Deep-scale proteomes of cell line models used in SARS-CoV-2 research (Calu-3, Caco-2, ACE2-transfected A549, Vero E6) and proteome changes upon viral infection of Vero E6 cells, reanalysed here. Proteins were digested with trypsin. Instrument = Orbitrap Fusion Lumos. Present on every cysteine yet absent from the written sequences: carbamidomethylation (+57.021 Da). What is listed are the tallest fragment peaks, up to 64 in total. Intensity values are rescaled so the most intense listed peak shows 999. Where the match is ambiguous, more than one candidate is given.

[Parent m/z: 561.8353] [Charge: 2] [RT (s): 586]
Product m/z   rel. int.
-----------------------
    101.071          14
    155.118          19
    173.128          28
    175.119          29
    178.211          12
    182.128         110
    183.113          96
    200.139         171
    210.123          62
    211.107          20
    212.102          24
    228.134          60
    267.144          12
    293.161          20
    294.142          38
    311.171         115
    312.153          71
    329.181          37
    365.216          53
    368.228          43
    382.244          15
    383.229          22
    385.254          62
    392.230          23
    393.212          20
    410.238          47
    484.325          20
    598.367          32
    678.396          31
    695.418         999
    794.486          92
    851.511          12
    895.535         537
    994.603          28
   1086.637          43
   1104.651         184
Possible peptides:
- QVTVPNVPIR - 99%
Modified residues: none
Formula: C50H87N15O14
Monoisotopic mass: 1121.6557 Da
Precursor mass error: +0.3 ppm
Matched intensity: 78%
Bonds covered: 8 of 9
Measured neutral mass: 1121.656 Da
Stretches of unproven order: P8-I9
Fragment annotation: 695.42: y6, 895.54: y8, 200.14: a2, 311.17: b3-18, 794.49: y7, 312.15: b3-17, 210.12: b2-18, 385.25: y3, 228.13: b2, 410.24: b4-18, 368.23: y3-17, 329.18: b3, 598.37: y5, 678.40: y6-17, 175.12: y1, 994.60: y9, 212.10: int. PN, 211.11: b2-17, 484.33: y4, 101.07: a1